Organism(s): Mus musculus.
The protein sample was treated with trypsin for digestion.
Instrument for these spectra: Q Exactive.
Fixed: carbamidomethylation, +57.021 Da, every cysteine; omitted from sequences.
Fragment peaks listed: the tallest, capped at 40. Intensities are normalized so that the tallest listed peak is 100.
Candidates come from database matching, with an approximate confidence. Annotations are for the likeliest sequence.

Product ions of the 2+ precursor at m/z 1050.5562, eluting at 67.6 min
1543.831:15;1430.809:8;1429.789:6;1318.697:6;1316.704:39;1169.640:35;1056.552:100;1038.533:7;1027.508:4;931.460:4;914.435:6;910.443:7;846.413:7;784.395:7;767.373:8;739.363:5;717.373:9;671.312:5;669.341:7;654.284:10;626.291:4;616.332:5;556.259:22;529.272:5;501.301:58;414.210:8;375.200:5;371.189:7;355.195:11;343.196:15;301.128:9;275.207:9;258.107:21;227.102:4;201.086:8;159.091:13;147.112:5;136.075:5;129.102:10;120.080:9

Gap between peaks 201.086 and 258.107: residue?
The gap comes to 57.021. The residue that fits is glycine (G), residue mass 57.021.

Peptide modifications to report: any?
None.

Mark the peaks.
120.080 [immonium F], 129.102 [y_1-H2O], 147.112 [y_1], 159.091 [immonium W], 201.086 [b_2], 227.102 [int(PE)], 258.107 [b_3], 275.207 [y_2], 301.128 [int(WN)], 343.196 [a_4], 355.195 [int(PEK)], 371.189 [b_4], 375.200 [int(NLF)], 414.210 [int(LWN)], 501.301 [y_4], 556.259 [int(PLETD)], 616.332 [y_5], 654.284 [b_6-NH3], 671.312 [b_6], 717.373 [y_6], 767.373 [b_7-NH3], 784.395 [b_7], 846.413 [y_7], 914.435 [b_8-NH3], 931.460 [b_8], 1038.533 [y_9-H2O], 1056.552 [y_9], 1169.640 [y_10], 1316.704 [y_11], 1429.789 [y_12], 1543.831 [y_13]

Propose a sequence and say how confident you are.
{"AEGLWNLFLPLETDPEKK": "99%"}

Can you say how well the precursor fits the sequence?
m/z (calc) = 1050.5542; error = +1.9 ppm.

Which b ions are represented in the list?
b2, b3, b4, b6, b7 and b8.